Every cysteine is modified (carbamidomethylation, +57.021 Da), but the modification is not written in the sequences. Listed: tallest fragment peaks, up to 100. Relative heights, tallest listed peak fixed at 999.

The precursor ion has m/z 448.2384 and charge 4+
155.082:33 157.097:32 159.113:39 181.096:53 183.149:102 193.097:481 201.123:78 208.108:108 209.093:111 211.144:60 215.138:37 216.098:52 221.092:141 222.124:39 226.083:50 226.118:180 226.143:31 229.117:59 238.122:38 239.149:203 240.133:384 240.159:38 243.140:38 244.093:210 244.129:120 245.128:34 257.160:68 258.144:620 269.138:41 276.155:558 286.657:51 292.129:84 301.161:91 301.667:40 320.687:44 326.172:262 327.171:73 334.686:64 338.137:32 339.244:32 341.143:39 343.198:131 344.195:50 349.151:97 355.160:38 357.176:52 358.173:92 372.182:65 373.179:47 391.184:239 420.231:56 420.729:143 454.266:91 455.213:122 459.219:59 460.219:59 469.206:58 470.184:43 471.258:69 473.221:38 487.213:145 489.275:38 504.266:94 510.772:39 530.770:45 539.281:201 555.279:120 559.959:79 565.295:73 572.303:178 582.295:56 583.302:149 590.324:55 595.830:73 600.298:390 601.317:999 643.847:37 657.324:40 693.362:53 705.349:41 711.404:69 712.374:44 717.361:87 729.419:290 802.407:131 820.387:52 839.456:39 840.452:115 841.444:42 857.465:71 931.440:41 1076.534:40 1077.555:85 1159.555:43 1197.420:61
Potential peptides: {"IDKNEIGYQKPLDEK": "very high"}
Formula: C79H128N20O27; Calculated mass: 1788.9258 Da; Error: -0.7 ppm; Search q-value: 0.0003; Residues the ladder does not order: I1-D2, E14-K15
Peaks accounted for:
183.15 int(PL-CO)
193.10 int(GY-CO)
201.12 a2
211.14 int(PL)
216.10 int(NE-CO)
221.09 int(GY)
226.08 int(NE-H2O)
229.12 b2
244.09 int(NE)
244.13 int(DK)
257.16 int(QK)
258.14 y2-H2O
276.16 y2
292.13 int(YQ)
301.16 y5(2+)
326.17 int(PLD)
349.15 int(GYQ)
357.18 int(NEI)
358.17 int(DKN)
391.18 y3
420.23 y7-H2O(2+)
420.73 y7-NH3(2+)
454.27 int(KPLD)
455.21 int(PLDE)
471.26 b4
487.21 int(DKNE)
504.27 y4
510.77 y8(2+)
530.77 y9-NH3(2+)
539.28 y9(2+)
572.30 a5
582.30 b5-H2O
583.30 y5-H2O
595.83 y10(2+)
600.30 b5
601.32 y5
643.85 b11(2+)
711.40 y6-H2O
712.37 y6-NH3
717.36 y12(2+)
729.42 y6
839.46 y7-H2O
840.45 y7-NH3
857.47 y7
1077.56 y9

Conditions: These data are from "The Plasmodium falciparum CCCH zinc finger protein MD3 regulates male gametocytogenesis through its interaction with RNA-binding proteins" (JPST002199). Sample details: organism: Plasmodium falciparum. The digestion used trypsin. Fragmentation method: HCD.